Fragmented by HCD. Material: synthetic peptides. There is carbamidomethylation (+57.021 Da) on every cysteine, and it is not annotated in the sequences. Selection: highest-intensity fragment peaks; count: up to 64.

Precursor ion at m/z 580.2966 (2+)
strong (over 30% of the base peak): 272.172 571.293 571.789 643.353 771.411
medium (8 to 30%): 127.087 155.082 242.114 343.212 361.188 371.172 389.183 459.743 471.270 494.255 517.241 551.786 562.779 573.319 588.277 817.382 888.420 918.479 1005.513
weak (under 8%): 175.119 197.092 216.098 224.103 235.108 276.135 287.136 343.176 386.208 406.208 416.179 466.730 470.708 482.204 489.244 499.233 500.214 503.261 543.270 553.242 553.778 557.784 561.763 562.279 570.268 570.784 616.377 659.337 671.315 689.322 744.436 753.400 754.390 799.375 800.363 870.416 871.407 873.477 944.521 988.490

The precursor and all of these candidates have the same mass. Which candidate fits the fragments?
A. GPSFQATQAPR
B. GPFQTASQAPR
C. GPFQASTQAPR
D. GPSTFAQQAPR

Answer: A
b and y ions with a match: 20 for A, 11 for B, 13 for C and 14 for D.

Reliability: 0.99
Ions assigned: a2 = 127.087; b2 = 155.082; y1 = 175.119; b3-H2O = 224.103; internal SF = 235.108; b3 = 242.114; y2 = 272.172; internal FQ = 276.135; y3 = 343.212; a4 = 361.188; b4-H2O = 371.172; y7++ = 386.208; b4 = 389.183; y8++ = 459.743; y4 = 471.270; a5 = 489.244; y9-H2O++ = 494.255; b5-H2O = 499.233; b5-NH3 = 500.214; y9++ = 503.261; b5 = 517.241; y10-NH3++ = 543.270; y10++ = 551.786; b6-H2O = 570.268; precursor-H2O++ = 571.293; precursor-NH3++ = 571.789; b6 = 588.277; y6 = 643.353; b7-H2O = 671.315; b7 = 689.322; y7-H2O = 753.400; y7-NH3 = 754.390; y7 = 771.411; b8-H2O = 799.375; b8-NH3 = 800.363; b8 = 817.382; b9-H2O = 870.416; b9 = 888.420; y8 = 918.479; y9-NH3 = 988.490; y9 = 1005.513